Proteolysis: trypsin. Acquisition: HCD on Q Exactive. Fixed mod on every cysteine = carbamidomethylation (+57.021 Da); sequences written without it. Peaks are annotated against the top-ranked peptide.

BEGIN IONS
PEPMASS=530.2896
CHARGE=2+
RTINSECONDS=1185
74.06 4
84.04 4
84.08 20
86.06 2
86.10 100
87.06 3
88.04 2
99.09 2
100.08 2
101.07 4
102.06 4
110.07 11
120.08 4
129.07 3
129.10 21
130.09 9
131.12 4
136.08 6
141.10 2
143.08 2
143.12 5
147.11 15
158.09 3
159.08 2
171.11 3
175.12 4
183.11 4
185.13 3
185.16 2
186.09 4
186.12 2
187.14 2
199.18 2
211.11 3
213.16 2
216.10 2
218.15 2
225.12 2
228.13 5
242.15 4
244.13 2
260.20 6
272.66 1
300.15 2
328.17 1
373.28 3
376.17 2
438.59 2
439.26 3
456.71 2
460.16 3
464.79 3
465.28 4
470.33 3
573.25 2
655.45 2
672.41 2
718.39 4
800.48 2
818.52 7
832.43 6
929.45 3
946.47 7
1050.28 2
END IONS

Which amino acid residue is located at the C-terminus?
Lysine [K].

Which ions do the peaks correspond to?
* 147.11 = y1
* 260.20 = y2
* 373.28 = y3
* 718.39 = y6
* 832.43 = y7
* 946.47 = y8
* 228.13 = b2
* 129.10 = y1-H2O
* 130.09 = y1-NH3
* 929.45 = y8-NH3
* 211.11 = b2-NH3
* 216.10 = NT internal
* 74.06 = immonium T
* 84.04 = immonium E-H2O
* 84.08 = immonium K-NH3
* 86.10 = immonium L/I
* 87.06 = immonium N
* 88.04 = immonium D
* 102.06 = immonium E

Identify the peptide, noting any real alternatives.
{"INNTDEIIK": "99%"}

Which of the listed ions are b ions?
b2.